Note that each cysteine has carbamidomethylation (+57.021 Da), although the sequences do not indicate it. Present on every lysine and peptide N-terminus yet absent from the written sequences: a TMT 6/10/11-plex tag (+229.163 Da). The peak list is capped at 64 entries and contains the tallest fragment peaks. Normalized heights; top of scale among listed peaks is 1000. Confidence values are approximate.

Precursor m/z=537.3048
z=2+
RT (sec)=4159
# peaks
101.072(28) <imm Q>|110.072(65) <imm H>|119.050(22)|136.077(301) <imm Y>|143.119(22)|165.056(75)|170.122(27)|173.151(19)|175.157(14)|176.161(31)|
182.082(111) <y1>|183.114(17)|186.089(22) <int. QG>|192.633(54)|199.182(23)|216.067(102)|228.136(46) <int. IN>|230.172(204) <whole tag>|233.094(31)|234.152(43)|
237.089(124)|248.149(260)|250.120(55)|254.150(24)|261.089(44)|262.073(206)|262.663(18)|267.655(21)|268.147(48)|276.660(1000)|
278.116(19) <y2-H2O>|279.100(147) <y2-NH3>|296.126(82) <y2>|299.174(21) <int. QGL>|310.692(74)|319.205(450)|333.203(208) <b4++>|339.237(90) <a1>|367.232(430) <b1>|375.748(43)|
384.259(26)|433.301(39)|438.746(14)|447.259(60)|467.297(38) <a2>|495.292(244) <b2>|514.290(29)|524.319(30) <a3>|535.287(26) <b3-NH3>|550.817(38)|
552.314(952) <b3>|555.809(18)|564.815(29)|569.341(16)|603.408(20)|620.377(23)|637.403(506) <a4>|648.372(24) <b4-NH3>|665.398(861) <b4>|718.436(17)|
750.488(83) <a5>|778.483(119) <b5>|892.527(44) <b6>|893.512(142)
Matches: {"HQGLINY": "99%"}
Mods: only the fixed ones; Calculated monoisotopic mass: 1072.5868 Da; Mass error: +7.6 ppm; Explained intensity: 59%; Cleavages seen: 6 of 6; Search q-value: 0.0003; Protein match: tRNA-specific 2-thiouridylase MnmA (mnmA, Q24US9); Location: 239-245; Taxon: Desulfitobacterium hafniense; Measured neutral mass: 1072.595 Da; Peptide ends: one end was not made by the enzyme; Order taken from the database: none

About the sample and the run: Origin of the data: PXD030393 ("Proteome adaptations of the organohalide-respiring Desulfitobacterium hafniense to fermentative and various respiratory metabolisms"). Sample: Desulfitobacterium hafniense DCB-2. Experimental condition: strain: DCB-2; material: cells; extract: OFF-Gel peptide fraction; fraction: 09. Proteins were cut into peptides with trypsin. Fragmentation was carried out by HCD, with Orbitrap Fusion Lumos as the instrument.